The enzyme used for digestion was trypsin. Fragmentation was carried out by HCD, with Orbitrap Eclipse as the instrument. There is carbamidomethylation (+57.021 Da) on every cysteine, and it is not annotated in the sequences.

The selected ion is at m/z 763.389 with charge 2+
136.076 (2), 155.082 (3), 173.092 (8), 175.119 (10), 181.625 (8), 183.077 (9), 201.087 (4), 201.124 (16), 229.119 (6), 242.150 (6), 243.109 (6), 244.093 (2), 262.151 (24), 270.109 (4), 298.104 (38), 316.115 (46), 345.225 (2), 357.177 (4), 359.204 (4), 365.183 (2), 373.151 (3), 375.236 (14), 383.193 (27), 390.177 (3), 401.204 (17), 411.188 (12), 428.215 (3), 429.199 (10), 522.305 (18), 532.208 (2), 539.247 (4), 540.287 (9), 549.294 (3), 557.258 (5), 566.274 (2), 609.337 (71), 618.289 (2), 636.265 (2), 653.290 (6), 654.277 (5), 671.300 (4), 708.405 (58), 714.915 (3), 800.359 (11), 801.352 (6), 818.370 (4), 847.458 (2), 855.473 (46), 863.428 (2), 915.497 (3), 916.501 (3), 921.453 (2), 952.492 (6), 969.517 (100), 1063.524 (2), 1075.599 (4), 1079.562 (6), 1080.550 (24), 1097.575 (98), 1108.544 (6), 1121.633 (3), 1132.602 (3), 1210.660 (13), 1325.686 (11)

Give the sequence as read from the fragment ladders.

At charge 2+, a precursor m/z of 763.389 gives a neutral mass of 1524.763 Da.

y ladder (C-terminus first), start = water + proton (19.018):
y1 175.119: +156.101 = R
y2 262.151: +87.032 = S
y3 375.236: +113.085 = L/I
y4 522.305: +147.069 = F
y5 609.337: +87.032 = S
y6 708.405: +99.068 = V
y7 855.473: +147.068 = F
y8 969.517: +114.044 = N
y9 1097.575: +128.058 = Q
y10 1210.660: +113.085 = L/I
y11 1325.686: +115.026 = D
From: last y ion; to: whole peptide (MH+); difference: 200.08 = possibly A + E

b ions in order from the N-terminus, measured from a proton (1.007):
b2 201.087: +200.080 = possibly A + E
b3 316.115: +115.028 = D
b4 429.199: +113.084 = L/I
b5 557.258: +128.059 = Q
b6 671.300: +114.042 = N
b7 818.370: +147.070 = F

These singly charged ions give only part of the sequence: <gap 200.080>DLQNFVSFLSR. Leu and Ile weigh the same, so both are written L.

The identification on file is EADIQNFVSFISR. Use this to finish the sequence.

Gap 200.080 -> EA (200.080)
Its calculated mass is 1524.757 Da, and the precursor gives 1524.763.

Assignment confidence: 0.99
Identified fragments:
  175.119 y1
  262.151 y2
  375.236 y3
  522.305 y4
  609.337 y5
  708.405 y6
  855.473 y7
  969.517 y8
  1097.575 y9
  549.294 y9++
  1210.660 y10
  1325.686 y11
  201.087 b2
  316.115 b3
  429.199 b4
  557.258 b5
  671.300 b6
  818.370 b7
  952.492 y8-NH3
  1079.562 y9-H2O
  1080.550 y9-NH3
  540.287 y9-H2O++
  183.077 b2-H2O
  298.104 b3-H2O
  411.188 b4-H2O
  539.247 b5-H2O
  653.290 b6-H2O
  654.277 b6-NH3
  800.359 b7-H2O
  173.092 a2
  401.204 a4
  201.124 int. IS
  229.119 int. DI
  242.150 int. IQ
  243.109 int. QN
  357.177 int. DIQ
  390.177 int. QNF
  428.215 int. ADIQ